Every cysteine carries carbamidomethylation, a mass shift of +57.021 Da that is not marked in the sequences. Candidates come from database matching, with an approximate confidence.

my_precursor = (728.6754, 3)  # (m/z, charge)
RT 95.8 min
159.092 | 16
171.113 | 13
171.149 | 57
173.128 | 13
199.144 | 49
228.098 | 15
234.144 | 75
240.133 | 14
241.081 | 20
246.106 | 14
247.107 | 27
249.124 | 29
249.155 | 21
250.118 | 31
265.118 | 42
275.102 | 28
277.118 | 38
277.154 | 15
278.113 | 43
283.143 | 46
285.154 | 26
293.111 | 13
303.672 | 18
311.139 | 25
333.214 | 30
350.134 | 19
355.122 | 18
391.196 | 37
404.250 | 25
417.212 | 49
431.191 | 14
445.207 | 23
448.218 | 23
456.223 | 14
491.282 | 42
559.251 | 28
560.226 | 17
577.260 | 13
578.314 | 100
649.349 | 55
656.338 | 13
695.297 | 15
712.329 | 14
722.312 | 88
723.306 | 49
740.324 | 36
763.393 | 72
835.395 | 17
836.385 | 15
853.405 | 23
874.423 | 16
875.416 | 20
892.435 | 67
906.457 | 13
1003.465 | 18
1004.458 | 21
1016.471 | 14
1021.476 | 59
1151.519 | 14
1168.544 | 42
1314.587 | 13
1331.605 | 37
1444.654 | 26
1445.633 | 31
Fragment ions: 234.14 y2 +SK, 333.21 y3 +V, 404.25 y4 +A, 491.28 y5 +S, 578.31 y6 +S, 649.35 y7 +A, 763.39 y8 +N, 892.44 y9 +E, 1021.48 y10 +E, 1168.54 y11 +F, 1331.61 y12 +Y, 293.11 b2 +EY, 350.13 b3 +G, 577.26 b5 +IN, 740.32 b6 +Y, 853.41 b7 +I, 1016.47 b8 +Y, 874.42 y9-H2O, 875.42 y9-NH3, 1003.47 y10-H2O, 1004.46 y10-NH3, 1151.52 y11-NH3, 1314.59 y12-NH3, 275.10 b2-H2O, 445.21 b4-H2O, 559.25 b5-H2O, 722.31 b6-H2O, 835.40 b7-H2O, 836.39 b7-NH3, 265.12 a2, 712.33 a6, 171.11 int(GI), 228.10 int(ASS-H2O), 246.11 int(ASS), 249.12 int(FE-CO), 250.12 int(NY-CO), 277.12 int(FE), 277.15 int(YI), 278.11 int(NY), 283.14 int(YF-CO), 285.15 int(GIN), 311.14 int(YF), 391.20 int(INY), 448.22 int(YGIN)
Matches:
  EYGINYIYFEENASSAVSK, probability 99%
Mods: none; Chemical formula: C99H142N22O34; Intensity explained: 75%; Protein's organism: Streptococcus mutans

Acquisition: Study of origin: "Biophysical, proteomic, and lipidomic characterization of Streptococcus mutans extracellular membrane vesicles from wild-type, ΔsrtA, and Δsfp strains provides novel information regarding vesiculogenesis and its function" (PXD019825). The sample comes from Streptococcus mutans serotype C. Sample conditions: material: cytoplasmic membrane; medium: Terleckyj defined medium; genotype: wild type. Enzyme used for proteolysis: trypsin. Acquired on Q Exactive HF.